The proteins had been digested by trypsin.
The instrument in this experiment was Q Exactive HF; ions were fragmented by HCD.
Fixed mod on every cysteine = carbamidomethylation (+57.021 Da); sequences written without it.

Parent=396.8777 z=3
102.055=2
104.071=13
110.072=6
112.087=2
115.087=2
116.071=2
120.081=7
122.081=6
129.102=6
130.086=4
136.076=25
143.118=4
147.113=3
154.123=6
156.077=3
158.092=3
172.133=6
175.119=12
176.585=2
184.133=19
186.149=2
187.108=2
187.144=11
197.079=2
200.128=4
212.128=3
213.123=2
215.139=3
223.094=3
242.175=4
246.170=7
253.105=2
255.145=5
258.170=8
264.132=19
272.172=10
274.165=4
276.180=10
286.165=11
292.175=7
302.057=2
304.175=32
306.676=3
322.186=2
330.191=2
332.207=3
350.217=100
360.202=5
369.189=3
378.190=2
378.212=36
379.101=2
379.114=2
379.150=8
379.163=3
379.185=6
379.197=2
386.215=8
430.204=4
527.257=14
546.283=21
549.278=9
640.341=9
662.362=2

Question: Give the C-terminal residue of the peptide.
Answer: Arginine (R)

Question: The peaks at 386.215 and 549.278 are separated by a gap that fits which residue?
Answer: Measured gap 163.063 versus residue mass 163.063: a match to tyrosine (Y).

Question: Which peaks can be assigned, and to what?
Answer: 175.119 is y1, 272.172 is y2, 386.215 is y3, 549.278 is y4, 662.362 is y5, 546.283 is y9^2, 527.257 is b5, 264.132 is b5^2, 640.341 is b6, 158.092 is y1-NH3, 255.145 is y2-NH3, 369.189 is y3-NH3, 430.204 is int. SRAD, 112.087 is immonium R-NH3, 136.076 is immonium Y

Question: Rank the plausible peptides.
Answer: PSRADIYNPR, very strong, 99%

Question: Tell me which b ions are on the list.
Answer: b5 and b6.

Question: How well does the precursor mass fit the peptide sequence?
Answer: The calculated m/z comes out at 396.8755, for an error of +5.5 ppm.